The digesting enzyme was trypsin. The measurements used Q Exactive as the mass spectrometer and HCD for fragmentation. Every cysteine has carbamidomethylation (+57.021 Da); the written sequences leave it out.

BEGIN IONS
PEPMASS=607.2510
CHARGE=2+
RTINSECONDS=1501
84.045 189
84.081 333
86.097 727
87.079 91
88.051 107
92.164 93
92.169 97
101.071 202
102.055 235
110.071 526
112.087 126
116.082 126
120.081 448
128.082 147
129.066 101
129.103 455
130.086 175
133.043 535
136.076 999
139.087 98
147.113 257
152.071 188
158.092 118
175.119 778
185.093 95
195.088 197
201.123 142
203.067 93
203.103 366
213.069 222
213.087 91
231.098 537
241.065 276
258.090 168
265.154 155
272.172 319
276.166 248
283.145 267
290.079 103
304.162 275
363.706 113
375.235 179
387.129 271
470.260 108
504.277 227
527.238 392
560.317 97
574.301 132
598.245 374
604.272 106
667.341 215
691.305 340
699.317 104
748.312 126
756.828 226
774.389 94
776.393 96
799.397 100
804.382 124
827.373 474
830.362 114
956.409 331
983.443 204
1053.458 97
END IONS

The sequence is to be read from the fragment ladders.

From precursor m/z 607.2510 and charge 2+, the neutral mass comes to 1212.487 Da.

y ions read from the C-terminal end; the starting point is water plus a proton (19.018):
y1 175.119: +156.101 = R
y2 276.166: +101.047 = T
y3 375.235: +99.069 = V
y4 504.277: +129.042 = E
y5 667.341: +163.064 = Y
y6 827.373: +160.032 = C(+57.02)
y7 956.409: +129.036 = E
y8 1053.458: +97.049 = P
From: last y ion; to: whole peptide (MH+); difference: 160.04 = C(+57.02)

The b ladder begins at 1.007 (a proton) and is read from the N-terminus:
b2 258.090: +257.083 = a gap consistent with C(+57.02) + P, or E + Q
b3 387.129: +129.039 = E

CPECYEVTR, calculated mass 1212.490 Da, is the peptide that was matched.

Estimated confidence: 99%
Annotation: 136.08 Y immonium; 175.12 y(1); 133.04 a(1); 827.37 y(6); 527.24 y(8)++; 598.25 parent-H2O++; 956.41 y(7); 387.13 b(3); 276.17 y(2); 102.06 E immonium; 504.28 y(4); 667.34 y(5); 84.05 E-H2O immonium; 375.24 y(3); 258.09 b(2); 112.09 R-NH3 immonium; 158.09 y(1)-NH3; 1053.46 y(8)